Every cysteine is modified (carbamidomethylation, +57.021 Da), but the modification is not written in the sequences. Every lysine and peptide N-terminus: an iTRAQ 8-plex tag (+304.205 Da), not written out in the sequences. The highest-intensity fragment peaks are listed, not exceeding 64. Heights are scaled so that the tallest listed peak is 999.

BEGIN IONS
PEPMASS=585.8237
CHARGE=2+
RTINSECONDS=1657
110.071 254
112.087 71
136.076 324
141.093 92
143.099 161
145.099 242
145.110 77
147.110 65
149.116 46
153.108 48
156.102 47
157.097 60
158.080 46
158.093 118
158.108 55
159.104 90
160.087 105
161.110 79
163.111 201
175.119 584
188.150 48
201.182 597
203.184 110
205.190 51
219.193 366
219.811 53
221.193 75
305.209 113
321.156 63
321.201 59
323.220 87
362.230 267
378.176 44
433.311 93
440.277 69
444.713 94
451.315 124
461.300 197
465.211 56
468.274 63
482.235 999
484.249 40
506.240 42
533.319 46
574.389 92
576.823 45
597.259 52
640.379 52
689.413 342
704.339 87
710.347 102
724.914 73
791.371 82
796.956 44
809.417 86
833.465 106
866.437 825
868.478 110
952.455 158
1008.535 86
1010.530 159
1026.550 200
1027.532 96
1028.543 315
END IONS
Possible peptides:
#1 GVLDSGYR (confident)
Chemical formula: C44[13C]7H83N14[15N]O16 | Error: -1.6 ppm | Bond coverage: 6 of 7 | Protein match: Proteasome subunit beta (C7M84_023237, A0A423U4H7) | Residues: 204-211 | Residues whose order the peaks leave open: S5-G6
Peak identities:
- 112.087: imm(R-NH3)
- 136.076: imm(Y)
- 158.093: y1-NH3
- 175.119: y1
- 321.156: y2-NH3
- 362.230: b1
- 378.176: y3-NH3
- 433.311: a2
- 461.300: b2
- 465.211: y4-NH3
- 482.235: y4
- 574.389: b3
- 576.823: p-H2O 2+
- 597.259: y5
- 689.413: b4
- 710.347: y6
- 809.417: y7
- 833.465: b6

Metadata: Organism(s): Penaeus vannamei. Recorded for this sample: material: hepatopancreas; treatment: white spot syndrome virus infection; time: 12 h post infection. enzyme=trypsin. Which instrument? Q Exactive HF.